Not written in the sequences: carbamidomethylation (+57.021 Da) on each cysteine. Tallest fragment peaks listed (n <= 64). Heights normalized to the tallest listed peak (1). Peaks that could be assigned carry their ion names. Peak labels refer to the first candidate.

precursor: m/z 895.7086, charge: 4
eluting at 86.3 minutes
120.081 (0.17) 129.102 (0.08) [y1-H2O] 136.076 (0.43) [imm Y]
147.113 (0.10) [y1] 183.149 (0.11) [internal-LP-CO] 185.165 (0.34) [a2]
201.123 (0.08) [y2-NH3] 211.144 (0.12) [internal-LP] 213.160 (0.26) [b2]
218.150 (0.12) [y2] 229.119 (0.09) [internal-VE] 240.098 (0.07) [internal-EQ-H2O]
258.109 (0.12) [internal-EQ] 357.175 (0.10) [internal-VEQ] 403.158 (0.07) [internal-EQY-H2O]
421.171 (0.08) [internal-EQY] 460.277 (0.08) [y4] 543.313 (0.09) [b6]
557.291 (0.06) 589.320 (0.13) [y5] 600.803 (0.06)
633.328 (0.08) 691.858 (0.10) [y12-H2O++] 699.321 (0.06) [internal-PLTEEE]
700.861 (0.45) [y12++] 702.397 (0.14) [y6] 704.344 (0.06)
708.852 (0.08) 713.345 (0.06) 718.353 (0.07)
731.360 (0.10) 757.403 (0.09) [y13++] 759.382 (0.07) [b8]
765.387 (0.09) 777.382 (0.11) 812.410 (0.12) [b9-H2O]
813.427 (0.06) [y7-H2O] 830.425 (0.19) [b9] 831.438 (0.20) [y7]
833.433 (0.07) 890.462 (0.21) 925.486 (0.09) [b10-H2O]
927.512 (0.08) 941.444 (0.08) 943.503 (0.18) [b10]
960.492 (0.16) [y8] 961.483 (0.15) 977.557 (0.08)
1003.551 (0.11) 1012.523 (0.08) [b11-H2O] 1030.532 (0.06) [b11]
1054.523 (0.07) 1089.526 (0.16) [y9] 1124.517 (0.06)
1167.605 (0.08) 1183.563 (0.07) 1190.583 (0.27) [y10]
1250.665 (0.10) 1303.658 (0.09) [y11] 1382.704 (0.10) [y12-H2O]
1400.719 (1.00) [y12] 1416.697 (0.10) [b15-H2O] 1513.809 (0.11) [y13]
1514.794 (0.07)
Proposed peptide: LVSSGVDTALSTSESLVEQYLPLTEEELELEAK
ID confidence: secure, 99%
Alternative assignments: none
Precursor error: +2.1 ppm
Bonds covered: 18 of 32

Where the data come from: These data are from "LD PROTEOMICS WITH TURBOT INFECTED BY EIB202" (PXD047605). The biological material was derived from Scophthalmus maximus. enzyme=trypsin. Spectra from Q Exactive HF, fragmentation method HCD.